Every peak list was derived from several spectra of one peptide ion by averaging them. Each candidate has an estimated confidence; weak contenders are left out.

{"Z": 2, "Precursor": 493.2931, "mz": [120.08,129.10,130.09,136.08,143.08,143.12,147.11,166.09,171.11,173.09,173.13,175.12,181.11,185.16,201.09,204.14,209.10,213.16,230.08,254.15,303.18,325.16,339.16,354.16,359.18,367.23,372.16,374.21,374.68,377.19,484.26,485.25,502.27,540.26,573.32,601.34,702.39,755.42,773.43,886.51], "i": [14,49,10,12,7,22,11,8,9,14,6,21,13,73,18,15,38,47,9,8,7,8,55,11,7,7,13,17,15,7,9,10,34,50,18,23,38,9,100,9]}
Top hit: VLATVQAAGR
Confidence: 99%
Elemental formula: C42H76N14O13 | Calculated mass: 984.5716 Da | Explained intensity: 49% | Bonds covered: 8 of 9 | Protein match: Betaine aldehyde dehydrogenase (betB, P17445)
Assignments: 143.08 AA internal; 173.09 AT internal; 175.12 y1; 185.16 a2; 213.16 b2; 303.18 y3; 367.23 b4-H2O; 374.21 y4; 485.25 y5-NH3; 502.27 y5; 601.34 y6; 702.39 y7; 755.42 y8-H2O; 773.43 y8; 886.51 y9

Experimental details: The specimen is from Escherichia coli. Fragmentation = HCD.